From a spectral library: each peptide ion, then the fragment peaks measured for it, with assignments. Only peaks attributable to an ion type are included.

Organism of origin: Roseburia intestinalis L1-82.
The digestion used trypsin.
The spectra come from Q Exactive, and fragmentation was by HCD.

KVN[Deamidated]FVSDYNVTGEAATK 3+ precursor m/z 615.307
129.102;0.478 "y1-H2O"
130.086;0.105 "y1-NH3"
136.076;1.000 "immonium Y"
145.097;0.088 "int AT-CO"
147.113;0.208 "y1"
159.076;0.041 "int TG"
173.092;0.046 "int AT"
173.128;0.098 "int VT-CO"
187.071;0.038 "int GE"
201.123;0.134 "int VT"
248.160;0.149 "y2"
263.103;0.042 "int N[Deamidated]F"
278.113;0.122 "int YN"
288.118;0.054 "int TGE"
319.197;0.118 "y3"
343.198;0.040 "b3"
359.157;0.039 "int TGEA"
362.170;0.052 "int VN[Deamidated]F"
390.235;0.184 "y4"
490.266;0.043 "b4"
576.299;0.431 "y6"
589.334;0.119 "b5"
677.345;0.679 "y7"
776.411;0.114 "y8"
791.392;0.269 "b7"
890.457;0.051 "y9"
954.456;0.095 "b8"
1068.500;0.164 "b9"
Certainty: 98%